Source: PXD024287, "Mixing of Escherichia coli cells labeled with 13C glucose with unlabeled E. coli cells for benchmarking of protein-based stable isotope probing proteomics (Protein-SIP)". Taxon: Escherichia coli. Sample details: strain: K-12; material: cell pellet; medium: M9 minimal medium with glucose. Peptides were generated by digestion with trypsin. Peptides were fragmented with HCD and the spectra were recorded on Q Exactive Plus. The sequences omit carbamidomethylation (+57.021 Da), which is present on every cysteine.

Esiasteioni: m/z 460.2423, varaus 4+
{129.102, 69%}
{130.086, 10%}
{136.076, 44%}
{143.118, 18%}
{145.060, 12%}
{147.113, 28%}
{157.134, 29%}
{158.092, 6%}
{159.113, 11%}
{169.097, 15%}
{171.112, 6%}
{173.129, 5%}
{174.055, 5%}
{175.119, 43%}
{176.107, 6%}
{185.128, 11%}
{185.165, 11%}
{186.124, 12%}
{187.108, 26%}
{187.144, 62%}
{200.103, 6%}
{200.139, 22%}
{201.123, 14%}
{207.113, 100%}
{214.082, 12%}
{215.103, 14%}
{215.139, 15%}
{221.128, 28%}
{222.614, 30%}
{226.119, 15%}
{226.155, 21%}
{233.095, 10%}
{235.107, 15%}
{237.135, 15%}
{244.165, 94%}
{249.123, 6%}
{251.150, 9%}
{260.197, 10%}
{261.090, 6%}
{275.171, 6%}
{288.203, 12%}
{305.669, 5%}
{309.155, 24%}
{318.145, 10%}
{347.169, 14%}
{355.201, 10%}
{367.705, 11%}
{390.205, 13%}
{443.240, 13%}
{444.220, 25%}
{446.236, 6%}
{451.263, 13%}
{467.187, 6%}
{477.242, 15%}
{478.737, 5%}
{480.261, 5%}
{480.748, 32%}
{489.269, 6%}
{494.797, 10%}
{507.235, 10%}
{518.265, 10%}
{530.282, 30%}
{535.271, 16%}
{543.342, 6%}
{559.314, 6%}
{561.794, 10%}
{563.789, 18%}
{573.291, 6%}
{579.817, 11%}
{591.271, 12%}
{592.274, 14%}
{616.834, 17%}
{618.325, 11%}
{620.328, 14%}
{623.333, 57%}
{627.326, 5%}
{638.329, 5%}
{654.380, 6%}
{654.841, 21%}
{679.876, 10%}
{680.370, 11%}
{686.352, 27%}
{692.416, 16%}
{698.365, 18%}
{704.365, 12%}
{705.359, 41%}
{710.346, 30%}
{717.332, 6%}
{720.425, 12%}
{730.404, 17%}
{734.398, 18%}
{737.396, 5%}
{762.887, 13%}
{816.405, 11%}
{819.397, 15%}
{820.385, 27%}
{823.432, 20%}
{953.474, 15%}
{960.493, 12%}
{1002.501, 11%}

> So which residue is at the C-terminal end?
Lysine, symbol K.

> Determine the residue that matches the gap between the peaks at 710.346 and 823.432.
The spacing comes out at 113.086. That corresponds to leucine or isoleucine (L/I), residue mass 113.084.

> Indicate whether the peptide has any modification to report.
No, there is none to report.

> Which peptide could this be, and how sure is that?
GSSFTLSVVHLHEAEPK - 99%

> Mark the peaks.
y1-H2O = 129.10, y1-NH3 = 130.09, b2 = 145.06, y1 = 147.11, y3(2+) = 187.11, b3-H2O = 214.08, y2-H2O = 226.16, y2 = 244.17, y3-H2O = 355.20, HEAE internal = 467.19, y8(2+) = 480.75, y9(2+) = 530.28, y5 = 573.29, y10(2+) = 579.82, y11(2+) = 623.33, y12(2+) = 679.88, y6 = 710.35, y13(2+) = 730.40, y7 = 823.43, y8 = 960.49

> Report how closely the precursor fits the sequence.
Calculated m/z 460.2415 implies an error of +1.7 ppm.

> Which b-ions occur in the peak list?
b2.